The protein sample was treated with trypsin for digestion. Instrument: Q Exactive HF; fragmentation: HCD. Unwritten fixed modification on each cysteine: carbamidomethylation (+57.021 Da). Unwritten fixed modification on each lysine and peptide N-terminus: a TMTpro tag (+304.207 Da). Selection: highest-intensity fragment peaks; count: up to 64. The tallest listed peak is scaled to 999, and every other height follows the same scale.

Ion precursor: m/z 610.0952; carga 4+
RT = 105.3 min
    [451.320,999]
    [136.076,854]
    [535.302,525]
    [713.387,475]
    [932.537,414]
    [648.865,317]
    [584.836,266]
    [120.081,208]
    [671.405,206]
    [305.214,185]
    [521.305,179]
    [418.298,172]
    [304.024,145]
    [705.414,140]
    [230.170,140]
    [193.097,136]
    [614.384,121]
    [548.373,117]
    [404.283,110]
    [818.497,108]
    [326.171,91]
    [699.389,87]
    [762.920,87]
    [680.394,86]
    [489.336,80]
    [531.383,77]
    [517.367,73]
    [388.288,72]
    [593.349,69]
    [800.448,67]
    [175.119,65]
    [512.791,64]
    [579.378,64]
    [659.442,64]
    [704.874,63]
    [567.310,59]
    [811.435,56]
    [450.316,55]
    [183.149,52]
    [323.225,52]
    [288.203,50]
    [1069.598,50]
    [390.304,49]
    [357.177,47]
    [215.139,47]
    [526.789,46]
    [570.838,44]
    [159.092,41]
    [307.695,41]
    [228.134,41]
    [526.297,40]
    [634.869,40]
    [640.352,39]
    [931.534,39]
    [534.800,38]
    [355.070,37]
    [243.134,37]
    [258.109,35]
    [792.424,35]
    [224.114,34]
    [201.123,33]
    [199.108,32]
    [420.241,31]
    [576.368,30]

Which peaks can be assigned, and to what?
immonium Y 136.076; int(EL-CO) 215.139; int(LN) 228.134; int(EL) 243.134; int(QE) 258.109; whole tag 305.214; y(2)++ 307.695; int(ELN) 357.177; a(1) 390.304; b(1) 418.298; y(1) 451.320; b(2) 489.336; b(7)-H2O++ 526.297; b(7)-NH3++ 526.789; b(7)++ 535.302; a(3) 548.373; b(3) 576.368; b(8)++ 584.836; y(2) 614.384; b(9)-NH3++ 640.352; b(9)++ 648.865; y(3) 671.405; b(10)-NH3++ 704.874; b(4) 705.414; b(10)++ 713.387; b(11)++ 762.920; y(4) 800.448; b(5) 818.497; b(6) 932.537; b(7) 1069.598

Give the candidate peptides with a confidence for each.
LASELNHVQEVLEGYK
ID confidence: 0.99

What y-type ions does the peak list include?
y1, y2, y3 and y4.

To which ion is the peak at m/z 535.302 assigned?
What appears at m/z 535.302 is b(7)++, namely the first 7 residues (LASELNH), charge 2+.

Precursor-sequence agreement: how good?
The m/z calculates to 610.0950, so the error is +0.3 ppm.

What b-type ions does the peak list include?
b1, b2, b3, b4, b5, b6, b7, b8, b9, b10 and b11.